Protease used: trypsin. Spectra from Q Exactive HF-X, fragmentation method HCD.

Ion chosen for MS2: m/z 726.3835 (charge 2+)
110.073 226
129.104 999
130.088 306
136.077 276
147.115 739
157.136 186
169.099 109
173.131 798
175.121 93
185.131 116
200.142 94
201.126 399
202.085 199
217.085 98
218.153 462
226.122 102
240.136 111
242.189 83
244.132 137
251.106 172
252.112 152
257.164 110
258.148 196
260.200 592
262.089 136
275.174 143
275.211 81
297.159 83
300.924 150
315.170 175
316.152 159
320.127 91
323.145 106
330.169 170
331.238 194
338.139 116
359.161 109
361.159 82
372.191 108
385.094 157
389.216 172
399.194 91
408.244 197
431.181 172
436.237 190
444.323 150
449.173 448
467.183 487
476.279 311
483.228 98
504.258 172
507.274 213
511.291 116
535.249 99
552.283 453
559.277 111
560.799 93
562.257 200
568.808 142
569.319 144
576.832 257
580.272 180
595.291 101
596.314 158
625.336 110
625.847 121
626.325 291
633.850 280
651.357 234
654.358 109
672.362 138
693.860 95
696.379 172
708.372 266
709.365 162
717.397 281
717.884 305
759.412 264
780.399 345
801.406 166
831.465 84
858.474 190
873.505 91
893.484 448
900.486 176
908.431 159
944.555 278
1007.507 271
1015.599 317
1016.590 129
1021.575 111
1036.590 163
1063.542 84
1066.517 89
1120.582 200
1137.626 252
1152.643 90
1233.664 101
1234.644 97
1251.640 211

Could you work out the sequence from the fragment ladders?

From precursor m/z 726.3835 and charge 2+, the neutral mass comes to 1450.752 Da.

The y series goes from the C-terminus, and its starting value is water plus a proton (19.018):
y1 147.115: +128.097 = K
y2 275.174: +128.059 = Q
y3 389.216: +114.042 = N
y4 552.283: +163.067 = Y
y5 651.357: +99.074 = V
y6 780.399: +129.042 = E
y7 893.484: +113.085 = L/I
y8 1021.575: +128.091 = K
y10 1251.640: +230.065 = perhaps D + D
Taking the last y ion from MH+ leaves 200.12 = a gap (could be L/I + S, or T + V, in either order)

In the b series, reading runs from the N-terminus and begins at a proton (1.007):
b2 201.126: +200.119 = a gap (could be L/I + S, or T + V, in either order)
b3 316.152: +115.026 = D
b4 431.181: +115.029 = D
b5 559.277: +128.096 = K
b6 672.362: +113.085 = L/I
b7 801.406: +129.044 = E
b8 900.486: +99.080 = V
b9 1063.542: +163.056 = Y
The whole peptide (MH+ - H2O) lies 370.21 above the last b ion, matching a gap of unknown composition

Putting the steps together: [gap 200.119]DDKLEVYNQK. This is not a full sequence. I and L are not distinguished.

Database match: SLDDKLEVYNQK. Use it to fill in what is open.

200.119 Da is SL, whose residues add up to 200.116.
The peptide's calculated mass is 1450.730 Da.

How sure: 99%
Fragment ions:
147.115 → y1+
275.174 → y2+
389.216 → y3+
552.283 → y4+
651.357 → y5+
780.399 → y6+
893.484 → y7+
1021.575 → y8+
511.291 → y8++
568.808 → y9++
1251.640 → y10+
626.325 → y10++
201.126 → b2+
316.152 → b3+
431.181 → b4+
559.277 → b5+
672.362 → b6+
801.406 → b7+
900.486 → b8+
1063.542 → b9+
129.104 → y1-H2O+
130.088 → y1-NH3+
257.164 → y2-H2O+
258.148 → y2-NH3+
372.191 → y3-NH3+
535.249 → y4-NH3+
654.358 → b6-H2O+
173.131 → a2+
359.161 → internal-DDK
136.077 → immonium Y